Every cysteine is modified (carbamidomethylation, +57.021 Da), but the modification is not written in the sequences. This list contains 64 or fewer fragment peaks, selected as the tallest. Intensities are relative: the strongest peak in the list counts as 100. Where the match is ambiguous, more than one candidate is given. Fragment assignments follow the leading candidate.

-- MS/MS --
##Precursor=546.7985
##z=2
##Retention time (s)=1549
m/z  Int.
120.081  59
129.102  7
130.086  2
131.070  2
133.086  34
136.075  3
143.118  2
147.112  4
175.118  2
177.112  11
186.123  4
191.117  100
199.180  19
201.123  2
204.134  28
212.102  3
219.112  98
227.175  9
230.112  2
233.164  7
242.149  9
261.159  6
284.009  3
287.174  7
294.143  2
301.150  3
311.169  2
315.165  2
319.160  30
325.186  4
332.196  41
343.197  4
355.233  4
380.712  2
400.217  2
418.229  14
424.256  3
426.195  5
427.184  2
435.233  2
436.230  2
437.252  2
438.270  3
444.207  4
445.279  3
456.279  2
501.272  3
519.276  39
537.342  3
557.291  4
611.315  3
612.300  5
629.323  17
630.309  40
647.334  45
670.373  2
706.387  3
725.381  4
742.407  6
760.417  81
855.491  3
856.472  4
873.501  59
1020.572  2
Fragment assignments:
ion	m/z
y_1 +K	147.112
y_2 +G	204.134
y_3 +D	319.160
y_4 +V	418.229
y_5 +T	519.276
y_6 +Q	647.334
y_7 +L	760.417
y_7²⁺	380.712
y_8 +L	873.501
y_8²⁺	437.252
y_9 +F	1020.572
b_2 +AF	219.112
b_3 +L	332.196
b_4 +L	445.279
y_1-H2O	129.102
y_1-NH3	130.086
y_2-H2O	186.123
y_3-H2O	301.150
y_4-H2O	400.217
y_6-H2O	629.323
y_6-NH3	630.309
y_6-H2O²⁺	315.165
y_7-H2O	742.407
y_8-H2O	855.491
y_8-NH3	856.472
a_2	191.117
LL-CO internal	199.180
TV internal	201.123
QT-H2O internal	212.102
LL internal	227.175
QT internal	230.112
FL-CO internal	233.164
LQ internal	242.149
FL internal	261.159
LQT-H2O internal	325.186
LQT internal	343.197
LLQ internal	355.233
QTVD internal	444.207
LLQT internal	456.279
immonium F	120.081
Candidate: AFLLQTVDGK as its M+1 isotope [strong, 90%]
Mods: none | Monoisotopic mass: 1090.6023 Da | Backbone bonds with an ion: 9 of 9 | Precursor neutral mass: 1091.582 Da (M+1 peak)

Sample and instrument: Organism: Homo sapiens. Protease used: trypsin. The fragments were produced by HCD.